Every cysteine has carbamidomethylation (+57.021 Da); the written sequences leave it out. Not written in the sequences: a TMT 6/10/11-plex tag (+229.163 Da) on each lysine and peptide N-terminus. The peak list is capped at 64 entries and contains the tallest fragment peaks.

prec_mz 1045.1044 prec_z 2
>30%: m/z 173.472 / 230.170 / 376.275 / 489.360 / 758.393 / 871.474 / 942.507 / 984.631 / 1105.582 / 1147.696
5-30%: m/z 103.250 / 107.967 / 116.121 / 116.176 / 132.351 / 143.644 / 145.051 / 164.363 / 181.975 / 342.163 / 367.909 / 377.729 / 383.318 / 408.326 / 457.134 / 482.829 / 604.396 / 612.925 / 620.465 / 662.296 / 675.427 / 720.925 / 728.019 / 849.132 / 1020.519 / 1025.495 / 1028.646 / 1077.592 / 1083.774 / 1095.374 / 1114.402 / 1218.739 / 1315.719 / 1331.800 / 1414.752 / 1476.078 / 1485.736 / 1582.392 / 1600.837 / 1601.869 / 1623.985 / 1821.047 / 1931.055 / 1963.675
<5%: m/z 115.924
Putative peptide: EGGLGDLAYPLVADLK
ID confidence: 99%
Mass error: +3.3 ppm; Cleavages seen: 9 of 15; Observed mass: 2088.194 Da; Order not shown by the fragments: E1-D6, P10-L11
Labelled peaks: {"intact tag": 230.170, "y1": 376.275, "y2": 489.360, "y3": 604.396, "y4": 675.427, "b6": 758.393, "b7": 871.474, "b8": 942.507, "y7": 984.631, "b9": 1105.582, "y8": 1147.696, "y9": 1218.739, "b11": 1315.719, "y10": 1331.800, "b12": 1414.752, "b14": 1600.837}

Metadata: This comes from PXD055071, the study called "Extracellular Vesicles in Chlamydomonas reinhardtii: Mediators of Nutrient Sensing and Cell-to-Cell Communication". Organism of origin: Chlamydomonas reinhardtii. The sample: material: extracellular vesicles from culture medium. Digestion enzyme: trypsin. The fragmentation method was HCD, and the measurements were made on Orbitrap Fusion.